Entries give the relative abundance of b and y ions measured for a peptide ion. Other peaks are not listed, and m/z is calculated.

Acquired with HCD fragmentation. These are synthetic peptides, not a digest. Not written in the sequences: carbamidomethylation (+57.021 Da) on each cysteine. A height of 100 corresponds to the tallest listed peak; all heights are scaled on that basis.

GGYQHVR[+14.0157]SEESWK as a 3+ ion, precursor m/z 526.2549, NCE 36
m_z 115.050 relInt 10 annotation b2; m_z 147.113 relInt 67 annotation y1; m_z 278.114 relInt 19 annotation b3; m_z 333.192 relInt 18 annotation y2; m_z 406.712 relInt 8 annotation b7(2+); m_z 420.224 relInt 21 annotation y3; m_z 468.233 relInt 28 annotation y7(2+); m_z 514.749 relInt 9 annotation b9(2+); m_z 517.767 relInt 44 annotation y8(2+); m_z 549.267 relInt 10 annotation y4;
m_z 579.270 relInt 20 annotation b10(2+); m_z 586.296 relInt 100 annotation y9(2+); m_z 622.786 relInt 23 annotation b11(2+); m_z 642.299 relInt 23 annotation b6; m_z 650.326 relInt 49 annotation y10(2+); m_z 731.857 relInt 20 annotation y11(2+); m_z 765.341 relInt 7 annotation y6; m_z 935.458 relInt 6 annotation y7; m_z 1034.526 relInt 6 annotation y8; m_z 1244.565 relInt 8 annotation b11

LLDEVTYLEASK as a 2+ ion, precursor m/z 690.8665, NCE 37
m_z 147.113 relInt 31 annotation y1; m_z 227.175 relInt 69 annotation b2; m_z 234.145 relInt 47 annotation y2; m_z 305.182 relInt 82 annotation y3; m_z 342.202 relInt 59 annotation b3; m_z 434.225 relInt 87 annotation y4; m_z 471.245 relInt 19 annotation b4; m_z 547.309 relInt 76 annotation y5; m_z 710.372 relInt 53 annotation y6; m_z 811.420 relInt 100 annotation y7;
m_z 910.488 relInt 34 annotation y8; m_z 1039.531 relInt 15 annotation y9; m_z 1154.558 relInt 49 annotation y10; m_z 1267.642 relInt 5 annotation y11

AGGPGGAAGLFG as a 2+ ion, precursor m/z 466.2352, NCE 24
m_z 186.087 relInt 2 annotation b3; m_z 223.108 relInt 91 annotation y2; m_z 283.140 relInt 2 annotation b4; m_z 336.192 relInt 2 annotation y3; m_z 340.162 relInt 4 annotation b5; m_z 393.213 relInt 3 annotation y4; m_z 397.183 relInt 6 annotation b6; m_z 464.250 relInt 3 annotation y5; m_z 468.220 relInt 10 annotation b7; m_z 539.257 relInt 9 annotation b8;
m_z 596.279 relInt 21 annotation b9; m_z 709.363 relInt 100 annotation b10; m_z 746.383 relInt 1 annotation y9; m_z 856.431 relInt 2 annotation b11

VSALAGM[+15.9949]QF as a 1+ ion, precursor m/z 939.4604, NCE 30
m_z 258.145 relInt 26 annotation b3; m_z 294.145 relInt 100 annotation y2; m_z 371.229 relInt 20 annotation b4; m_z 441.180 relInt 54 annotation y3; m_z 442.266 relInt 13 annotation b5; m_z 498.202 relInt 29 annotation y4; m_z 499.287 relInt 17 annotation b6; m_z 569.239 relInt 35 annotation y5; m_z 646.323 relInt 26 annotation b7; m_z 682.323 relInt 16 annotation y6;
m_z 753.360 relInt 12 annotation y7

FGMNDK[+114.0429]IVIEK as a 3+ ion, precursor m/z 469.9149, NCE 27
m_z 147.113 relInt 41 annotation y1; m_z 195.123 relInt 1 annotation y3(2+); m_z 205.097 relInt 18 annotation b2; m_z 244.658 relInt 5 annotation y4(2+); m_z 276.155 relInt 45 annotation y2; m_z 301.200 relInt 3 annotation y5(2+); m_z 336.138 relInt 5 annotation b3; m_z 389.239 relInt 68 annotation y3; m_z 404.176 relInt 3 annotation b6(2+); m_z 422.269 relInt 5 annotation y6(2+);
m_z 450.181 relInt 6 annotation b4; m_z 460.718 relInt 2 annotation b7(2+); m_z 479.782 relInt 6 annotation y7(2+); m_z 488.308 relInt 100 annotation y4; m_z 536.803 relInt 11 annotation y8(2+); m_z 565.208 relInt 15 annotation b5; m_z 601.392 relInt 47 annotation y5; m_z 602.324 relInt 9 annotation y9(2+); m_z 630.834 relInt 19 annotation y10(2+); m_z 807.345 relInt 14 annotation b6;
m_z 843.530 relInt 2 annotation y6; m_z 920.429 relInt 8 annotation b7; m_z 958.557 relInt 6 annotation y7; m_z 1019.498 relInt 4 annotation b8; m_z 1072.600 relInt 4 annotation y8

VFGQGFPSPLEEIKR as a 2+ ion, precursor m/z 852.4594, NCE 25
m_z 175.119 relInt 4 annotation y1; m_z 247.144 relInt 7 annotation b2; m_z 304.166 relInt 4 annotation b3; m_z 432.224 relInt 4 annotation b4; m_z 489.246 relInt 4 annotation b5; m_z 636.314 relInt 14 annotation b6; m_z 729.391 relInt 25 annotation y13(2+); m_z 802.925 relInt 11 annotation y14(2+); m_z 884.520 relInt 11 annotation y7; m_z 971.552 relInt 4 annotation y8;
m_z 1068.605 relInt 100 annotation y9; m_z 1215.673 relInt 7 annotation y10; m_z 1272.695 relInt 18 annotation y11; m_z 1457.775 relInt 4 annotation y13

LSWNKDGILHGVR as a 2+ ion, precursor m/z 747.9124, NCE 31
m_z 175.119 relInt 25 annotation y1; m_z 201.123 relInt 10 annotation b2; m_z 274.187 relInt 4 annotation y2; m_z 331.209 relInt 31 annotation y3; m_z 387.203 relInt 4 annotation b3; m_z 468.268 relInt 38 annotation y4; m_z 497.793 relInt 12 annotation y9(2+); m_z 501.246 relInt 7 annotation b4; m_z 554.815 relInt 21 annotation y10(2+); m_z 581.352 relInt 34 annotation y5;
m_z 629.341 relInt 4 annotation b5; m_z 647.854 relInt 41 annotation y11(2+); m_z 691.370 relInt 46 annotation y12(2+); m_z 694.436 relInt 7 annotation y6; m_z 744.367 relInt 16 annotation b6; m_z 751.457 relInt 85 annotation y7; m_z 801.389 relInt 4 annotation b7; m_z 866.484 relInt 100 annotation y8; m_z 914.473 relInt 6 annotation b8; m_z 994.579 relInt 40 annotation y9;
m_z 1027.557 relInt 3 annotation b9; m_z 1108.622 relInt 34 annotation y10; m_z 1164.616 relInt 6 annotation b10; m_z 1294.702 relInt 5 annotation y11; m_z 1320.706 relInt 5 annotation b12